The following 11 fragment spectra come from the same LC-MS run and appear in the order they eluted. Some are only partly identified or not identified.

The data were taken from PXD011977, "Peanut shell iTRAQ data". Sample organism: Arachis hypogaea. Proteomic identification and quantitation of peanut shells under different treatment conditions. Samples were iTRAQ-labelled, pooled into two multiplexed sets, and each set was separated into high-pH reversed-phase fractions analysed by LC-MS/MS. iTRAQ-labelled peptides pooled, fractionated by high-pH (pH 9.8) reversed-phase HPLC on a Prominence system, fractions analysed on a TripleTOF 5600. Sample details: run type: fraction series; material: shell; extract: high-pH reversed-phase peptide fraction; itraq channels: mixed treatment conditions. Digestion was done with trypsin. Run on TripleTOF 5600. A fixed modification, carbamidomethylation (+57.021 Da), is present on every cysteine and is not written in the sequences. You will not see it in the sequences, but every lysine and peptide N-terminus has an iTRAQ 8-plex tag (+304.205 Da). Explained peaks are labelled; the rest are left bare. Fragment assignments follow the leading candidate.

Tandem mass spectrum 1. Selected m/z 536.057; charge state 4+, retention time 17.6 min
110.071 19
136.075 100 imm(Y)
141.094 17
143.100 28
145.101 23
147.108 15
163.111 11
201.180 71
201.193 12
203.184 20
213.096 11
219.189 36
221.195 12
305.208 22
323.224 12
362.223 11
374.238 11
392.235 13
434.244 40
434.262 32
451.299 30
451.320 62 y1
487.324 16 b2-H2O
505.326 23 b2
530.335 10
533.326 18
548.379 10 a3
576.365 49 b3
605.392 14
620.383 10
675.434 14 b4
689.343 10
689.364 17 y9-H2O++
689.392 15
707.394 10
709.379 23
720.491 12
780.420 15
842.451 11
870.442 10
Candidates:
  SLAVAYQEVPDGRK	probable
Modified residues: only the fixed ones

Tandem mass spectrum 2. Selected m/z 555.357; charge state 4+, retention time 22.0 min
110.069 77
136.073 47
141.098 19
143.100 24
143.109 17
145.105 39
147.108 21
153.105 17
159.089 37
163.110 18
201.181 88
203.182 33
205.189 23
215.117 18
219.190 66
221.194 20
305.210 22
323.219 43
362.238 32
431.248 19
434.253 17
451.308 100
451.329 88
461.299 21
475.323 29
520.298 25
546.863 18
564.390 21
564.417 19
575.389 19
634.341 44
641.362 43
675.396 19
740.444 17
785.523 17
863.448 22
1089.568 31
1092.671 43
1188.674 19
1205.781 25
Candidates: unknown

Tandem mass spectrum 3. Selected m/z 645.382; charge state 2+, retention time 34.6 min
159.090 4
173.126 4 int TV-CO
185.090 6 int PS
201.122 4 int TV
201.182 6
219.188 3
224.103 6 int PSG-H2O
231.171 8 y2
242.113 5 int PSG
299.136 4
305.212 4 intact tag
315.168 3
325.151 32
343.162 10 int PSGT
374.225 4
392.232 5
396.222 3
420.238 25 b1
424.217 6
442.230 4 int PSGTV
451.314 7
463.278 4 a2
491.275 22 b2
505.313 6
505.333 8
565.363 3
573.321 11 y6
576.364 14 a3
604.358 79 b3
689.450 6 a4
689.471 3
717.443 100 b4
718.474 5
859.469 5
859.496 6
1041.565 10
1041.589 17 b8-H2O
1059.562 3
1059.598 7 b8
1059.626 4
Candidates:
  DALIPSGTVI	likely

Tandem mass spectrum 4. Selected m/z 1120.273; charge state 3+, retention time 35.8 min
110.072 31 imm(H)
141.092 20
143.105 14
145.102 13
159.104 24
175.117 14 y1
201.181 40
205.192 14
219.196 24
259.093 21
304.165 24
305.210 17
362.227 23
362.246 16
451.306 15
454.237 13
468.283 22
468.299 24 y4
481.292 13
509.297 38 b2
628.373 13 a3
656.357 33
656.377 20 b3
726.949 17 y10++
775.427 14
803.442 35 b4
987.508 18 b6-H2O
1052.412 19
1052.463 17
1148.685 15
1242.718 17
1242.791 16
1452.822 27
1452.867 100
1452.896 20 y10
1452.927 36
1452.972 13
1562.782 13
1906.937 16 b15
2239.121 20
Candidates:
  GFFFTTSGGLSSFEHPLNEVKPVPR	probable
Modified residues: only the fixed ones

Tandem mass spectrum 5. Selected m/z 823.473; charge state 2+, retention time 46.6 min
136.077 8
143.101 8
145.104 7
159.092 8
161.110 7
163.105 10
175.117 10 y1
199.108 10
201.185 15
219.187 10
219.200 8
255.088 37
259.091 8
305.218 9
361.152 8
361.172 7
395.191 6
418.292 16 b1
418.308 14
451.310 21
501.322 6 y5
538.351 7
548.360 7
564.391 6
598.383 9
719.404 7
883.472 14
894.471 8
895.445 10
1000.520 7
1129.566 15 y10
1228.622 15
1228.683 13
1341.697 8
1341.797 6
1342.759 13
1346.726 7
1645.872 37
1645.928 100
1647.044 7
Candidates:
  IVQEELEAVVGR	possible

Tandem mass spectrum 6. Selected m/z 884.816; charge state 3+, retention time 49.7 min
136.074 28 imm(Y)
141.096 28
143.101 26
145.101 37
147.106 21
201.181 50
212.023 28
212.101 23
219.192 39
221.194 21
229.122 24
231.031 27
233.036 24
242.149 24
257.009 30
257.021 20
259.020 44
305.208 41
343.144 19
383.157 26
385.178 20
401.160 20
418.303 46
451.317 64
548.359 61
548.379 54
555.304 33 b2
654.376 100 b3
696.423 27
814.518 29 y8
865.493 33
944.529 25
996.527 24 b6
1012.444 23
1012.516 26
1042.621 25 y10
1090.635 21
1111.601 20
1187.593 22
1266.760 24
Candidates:
  SYVPNMISGASQADIGVLVISAR	possible

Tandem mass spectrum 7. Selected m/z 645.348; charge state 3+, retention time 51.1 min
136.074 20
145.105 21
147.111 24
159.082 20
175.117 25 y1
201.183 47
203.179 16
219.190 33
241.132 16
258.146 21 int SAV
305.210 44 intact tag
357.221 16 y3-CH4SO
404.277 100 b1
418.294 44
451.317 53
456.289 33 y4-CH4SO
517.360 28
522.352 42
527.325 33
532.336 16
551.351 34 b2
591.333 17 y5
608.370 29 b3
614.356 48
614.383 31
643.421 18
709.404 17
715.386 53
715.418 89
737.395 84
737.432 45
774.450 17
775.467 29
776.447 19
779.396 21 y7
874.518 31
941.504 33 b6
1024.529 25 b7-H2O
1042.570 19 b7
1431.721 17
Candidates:
  VFGEFGTITSAVVM[Oxidation]R	confident
Modified residues: oxidation on M14

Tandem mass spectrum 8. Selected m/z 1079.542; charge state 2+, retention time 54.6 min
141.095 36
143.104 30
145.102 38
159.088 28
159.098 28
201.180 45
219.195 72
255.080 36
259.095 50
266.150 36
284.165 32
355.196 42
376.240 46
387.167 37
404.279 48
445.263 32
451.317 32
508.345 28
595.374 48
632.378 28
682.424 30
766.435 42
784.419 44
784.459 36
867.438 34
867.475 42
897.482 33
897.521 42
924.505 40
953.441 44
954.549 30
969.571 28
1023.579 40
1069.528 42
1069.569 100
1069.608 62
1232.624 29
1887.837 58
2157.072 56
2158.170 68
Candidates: unassigned

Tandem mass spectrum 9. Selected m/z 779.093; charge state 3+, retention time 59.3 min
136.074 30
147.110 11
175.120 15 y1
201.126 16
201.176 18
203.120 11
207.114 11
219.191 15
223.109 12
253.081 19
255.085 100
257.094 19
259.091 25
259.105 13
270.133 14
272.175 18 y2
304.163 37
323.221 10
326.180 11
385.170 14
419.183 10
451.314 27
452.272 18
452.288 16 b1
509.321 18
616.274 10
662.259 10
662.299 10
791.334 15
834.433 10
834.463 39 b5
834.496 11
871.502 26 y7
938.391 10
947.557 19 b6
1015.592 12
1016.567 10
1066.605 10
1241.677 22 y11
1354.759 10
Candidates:
  FGPLDLFPEGSPFLLEPR	probable
Modified residues: only the fixed ones

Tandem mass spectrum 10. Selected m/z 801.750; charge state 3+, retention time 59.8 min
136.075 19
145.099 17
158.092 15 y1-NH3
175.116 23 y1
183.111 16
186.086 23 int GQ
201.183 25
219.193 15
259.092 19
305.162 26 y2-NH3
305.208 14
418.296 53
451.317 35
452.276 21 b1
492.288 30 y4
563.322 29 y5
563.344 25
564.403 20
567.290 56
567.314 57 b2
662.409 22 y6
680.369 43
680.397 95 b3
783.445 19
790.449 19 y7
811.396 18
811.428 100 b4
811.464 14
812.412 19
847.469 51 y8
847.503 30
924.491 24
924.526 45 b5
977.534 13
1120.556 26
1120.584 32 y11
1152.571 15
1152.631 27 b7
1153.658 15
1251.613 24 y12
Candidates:
  FDLMLLDMGSEGQVAGLFR	confident
Modified residues: only the fixed ones

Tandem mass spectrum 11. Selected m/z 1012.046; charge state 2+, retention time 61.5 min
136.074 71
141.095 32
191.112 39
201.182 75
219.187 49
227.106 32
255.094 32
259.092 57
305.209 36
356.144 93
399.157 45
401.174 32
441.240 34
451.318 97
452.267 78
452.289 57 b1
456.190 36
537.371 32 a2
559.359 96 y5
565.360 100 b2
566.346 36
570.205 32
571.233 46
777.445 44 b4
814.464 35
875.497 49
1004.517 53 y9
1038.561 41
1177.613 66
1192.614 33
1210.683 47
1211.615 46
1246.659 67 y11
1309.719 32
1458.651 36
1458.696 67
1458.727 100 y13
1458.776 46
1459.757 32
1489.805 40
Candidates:
  FLPDIEQMADLLASR	probable
Modified residues: only the fixed ones